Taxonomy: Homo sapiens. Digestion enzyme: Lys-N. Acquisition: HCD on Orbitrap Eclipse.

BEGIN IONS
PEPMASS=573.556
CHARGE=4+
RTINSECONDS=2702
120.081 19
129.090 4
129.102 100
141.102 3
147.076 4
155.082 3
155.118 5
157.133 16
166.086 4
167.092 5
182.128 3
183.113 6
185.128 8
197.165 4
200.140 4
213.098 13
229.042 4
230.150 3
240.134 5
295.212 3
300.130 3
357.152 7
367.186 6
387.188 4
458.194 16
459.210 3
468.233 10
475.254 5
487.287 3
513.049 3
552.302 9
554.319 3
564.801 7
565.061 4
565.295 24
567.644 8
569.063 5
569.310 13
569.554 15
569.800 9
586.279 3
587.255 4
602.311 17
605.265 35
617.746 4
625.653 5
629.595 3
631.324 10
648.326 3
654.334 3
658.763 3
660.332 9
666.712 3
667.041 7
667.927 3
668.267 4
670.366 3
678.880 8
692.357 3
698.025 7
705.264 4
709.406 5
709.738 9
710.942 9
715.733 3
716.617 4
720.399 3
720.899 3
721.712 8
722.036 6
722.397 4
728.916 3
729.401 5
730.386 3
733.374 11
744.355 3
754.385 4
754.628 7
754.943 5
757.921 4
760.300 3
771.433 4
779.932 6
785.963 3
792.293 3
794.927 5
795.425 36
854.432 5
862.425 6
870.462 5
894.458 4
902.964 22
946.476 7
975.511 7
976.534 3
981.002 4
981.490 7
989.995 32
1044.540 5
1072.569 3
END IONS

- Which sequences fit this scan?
  1. KAISSPTVSRLTDTTKFTGSH[+57.0215]: 90%

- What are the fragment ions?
  120.081  immonium F
157.133  int(AI-CO)
182.128  b2-H2O
183.113  b2-NH3
185.128  int(AI)
200.140  b2
213.098  y1
230.150  int(TK)
295.212  b3-H2O
300.130  y2
357.152  y3
367.186  y6++
458.194  y4
468.233  y8++
487.287  b5
587.255  y5-H2O
602.311  y16+++
605.265  y5
631.324  y17+++
660.332  y18+++
670.366  b13-NH3++
678.880  b13++
698.025  y19+++
720.399  b14-H2O++
720.899  b14-NH3++
721.712  y20+++
729.401  b14++
733.374  y6
754.385  y13++
779.932  b15++
854.432  y15++
894.458  y16-NH3++
902.964  y16++
946.476  y17++
981.002  y18-H2O++
981.490  y18-NH3++
989.995  y18++

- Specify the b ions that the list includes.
  b2, b5, b13, b14 and b15.

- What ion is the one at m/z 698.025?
  The identity of the m/z 698.025 peak is y19+++: the last 19 residues (ISSPTVSRLTDTTKFTGSH), charge 3+.

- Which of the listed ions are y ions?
  y1, y2, y3, y4, y5, y6, y8, y13, y15, y16, y17, y18, y19 and y20.

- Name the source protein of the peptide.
  Tubulin polymerization-promoting protein (TPPP, O94811), residues 156 to 176.